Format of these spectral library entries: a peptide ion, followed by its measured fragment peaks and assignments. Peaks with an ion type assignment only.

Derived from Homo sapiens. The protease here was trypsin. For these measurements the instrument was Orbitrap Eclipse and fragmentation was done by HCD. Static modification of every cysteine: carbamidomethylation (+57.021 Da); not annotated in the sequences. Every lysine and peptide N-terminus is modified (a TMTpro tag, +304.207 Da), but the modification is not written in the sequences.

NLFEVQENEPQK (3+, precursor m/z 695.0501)
[120.081,25] F immonium
[198.123,3] int PQ-28
[216.098,4] int EN-28
[226.082,13] int EN-18
[226.118,7] int PQ
[228.134,9] int VQ
[230.113,3] int QE-28
[240.097,4] int QE-18
[244.093,9] int EN
[258.108,8] int QE
[277.118,6] int FE
[281.679,4] y(2)-17^2+
[290.192,2] y(2)^2+
[305.214,18] tag ion
[330.206,8] y(3)-17^2+
[338.719,25] y(3)^2+
[339.166,2] int EVQ-18
[355.124,7] int ENE-18
[357.176,3] int EVQ
[373.135,3] int ENE
[391.263,2] a(1)
[419.257,32] b(1)
[451.320,56] y(1)
[504.347,12] a(2)
[532.341,67] b(2)
[561.368,4] y(2)-18
[562.352,12] y(2)-17
[579.379,22] y(2)
[651.414,8] a(3)
[676.431,63] y(3)
[679.409,38] b(3)
[780.457,12] a(4)
[787.464,5] y(4)-18
[805.475,3] y(4)
[808.452,100] b(4)
[879.526,3] a(5)
[907.520,27] b(5)
[919.517,3] y(5)
[1035.577,8] b(6)
[1164.624,3] b(7)
[1278.663,2] b(8)
Probability: 99%

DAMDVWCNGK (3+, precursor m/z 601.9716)
[159.091,63] W immonium
[275.080,3] int CN
[305.213,10] tag ion
[319.121,1] int WC-28
[347.116,2] int WC
[383.197,4] y(4)-17^2+
[391.709,1] y(4)^2+
[420.240,10] b(1)
[451.318,20] y(1)
[463.282,2] a(2)
[476.236,1] y(5)-17^2+
[491.277,14] b(2)
[508.339,31] y(2)
[594.321,2] a(3)
[605.355,11] y(3)-17
[622.317,10] b(3)
[622.382,29] y(3)
[737.342,100] b(4)
[765.385,9] y(4)-17
[782.411,14] y(4)
[808.416,7] a(5)
[836.410,49] b(5)
[951.463,2] y(5)-17
[968.490,2] y(5)
[994.493,2] a(6)
[1022.489,6] b(6)
Probability: 99%

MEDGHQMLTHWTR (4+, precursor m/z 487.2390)
[110.071,100] H immonium
[158.092,5] y(1)-17
[159.092,20] W immonium
[167.093,12] int GH-28
[175.119,31] y(1)
[195.087,15] int GH
[211.119,3] int TH-28
[223.113,4] y(3)-17^2+
[232.111,4] int QM-28
[239.114,7] int TH
[259.140,8] y(2)-17
[260.106,5] int QM
[260.139,3] int WT-28
[266.125,7] int HQ
[276.166,28] y(2)
[288.134,3] int WT
[296.150,6] int HW-28
[300.156,23] y(4)^2+
[305.214,22] tag ion
[310.115,4] int DGH
[323.146,7] int GHQ
[324.146,11] int HW
[350.680,5] y(5)^2+
[373.189,3] int QML
[403.870,3] y(9)^3+
[408.260,9] a(1)
[425.193,4] int THW
[428.701,3] b(5)-18^2+
[436.255,26] b(1)
[437.706,33] b(5)^2+
[438.173,7] int DGHQ
[444.235,3] y(3)-18
[445.219,8] y(3)-17
[454.187,3] int GHQM
[462.246,82] y(3)
[472.742,3] y(7)^2+
[492.730,9] b(6)-18^2+
[501.735,69] b(6)^2+
[527.766,7] y(8)-18^2+
[528.261,5] y(8)-17^2+
[537.303,3] a(2)
[558.249,4] b(7)-18^2+
[565.297,15] b(2)
[567.255,11] b(7)^2+
[582.278,4] y(4)-17
[599.304,32] y(4)
[665.316,4] b(9)-18^2+
[680.324,28] b(3)
[700.352,23] y(5)
[737.345,39] b(4)
[813.436,19] y(6)
[846.408,5] a(5)
[874.404,11] b(5)
[944.475,15] y(7)
[1055.510,5] y(8)-17
[1072.534,10] y(8)
Probability: 99%